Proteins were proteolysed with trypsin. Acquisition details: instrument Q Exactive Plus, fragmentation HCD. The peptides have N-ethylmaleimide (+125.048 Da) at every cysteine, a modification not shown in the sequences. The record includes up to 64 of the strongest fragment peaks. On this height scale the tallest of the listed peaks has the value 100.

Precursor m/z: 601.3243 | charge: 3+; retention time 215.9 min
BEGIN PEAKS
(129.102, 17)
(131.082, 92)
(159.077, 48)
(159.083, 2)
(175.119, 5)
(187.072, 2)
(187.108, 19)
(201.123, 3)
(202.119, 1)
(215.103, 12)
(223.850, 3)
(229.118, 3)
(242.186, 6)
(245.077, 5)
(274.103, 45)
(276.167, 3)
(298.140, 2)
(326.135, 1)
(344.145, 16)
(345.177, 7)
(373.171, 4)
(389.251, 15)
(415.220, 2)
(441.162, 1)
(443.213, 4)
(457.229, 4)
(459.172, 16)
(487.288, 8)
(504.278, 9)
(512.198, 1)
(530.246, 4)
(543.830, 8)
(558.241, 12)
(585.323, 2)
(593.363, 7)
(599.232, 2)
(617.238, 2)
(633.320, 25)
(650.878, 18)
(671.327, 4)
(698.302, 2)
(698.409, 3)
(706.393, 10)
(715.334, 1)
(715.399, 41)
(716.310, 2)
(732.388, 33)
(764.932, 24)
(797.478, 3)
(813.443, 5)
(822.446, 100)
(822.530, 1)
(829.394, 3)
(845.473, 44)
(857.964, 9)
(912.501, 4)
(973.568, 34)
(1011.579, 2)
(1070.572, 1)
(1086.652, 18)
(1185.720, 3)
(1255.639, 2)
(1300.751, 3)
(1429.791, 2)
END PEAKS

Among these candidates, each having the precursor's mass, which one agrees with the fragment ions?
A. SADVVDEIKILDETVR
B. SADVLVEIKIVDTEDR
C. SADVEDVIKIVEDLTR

C, SADVEDVIKIVEDLTR. Matched fragment ions of the b and y series: 19 for A, 10 for B and 28 for C.

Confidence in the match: 0.99
Identified fragments: 175.119 -> y1, 276.167 -> y2, 389.251 -> y3, 504.278 -> y4, 633.320 -> y5, 732.388 -> y6, 845.473 -> y7, 973.568 -> y8, 487.288 -> y8++, 1086.652 -> y9, 543.830 -> y9++, 1185.720 -> y10, 593.363 -> y10++, 1300.751 -> y11, 650.878 -> y11++, 1429.791 -> y12, 715.399 -> y12++, 764.932 -> y13++, 822.446 -> y14++, 857.964 -> y15++, 159.077 -> b2, 274.103 -> b3, 373.171 -> b4, 617.238 -> b6, 716.310 -> b7, 829.394 -> b8, 1070.572 -> b10, 585.323 -> b11++, 706.393 -> y12-H2O++, 813.443 -> y14-H2O++, 599.232 -> b6-H2O, 698.302 -> b7-H2O, 131.082 -> a2, 345.177 -> a4, 187.072 -> internal AD, 187.108 -> internal DV-CO, 201.123 -> internal VE-CO, 215.103 -> internal DV, 229.118 -> internal VE, 242.186 -> internal IK, 245.077 -> internal ED, 326.135 -> internal DVE-H2O, 344.145 -> internal DVE, 443.213 -> internal VEDV, 457.229 -> internal EDVI, 459.172 -> internal DVED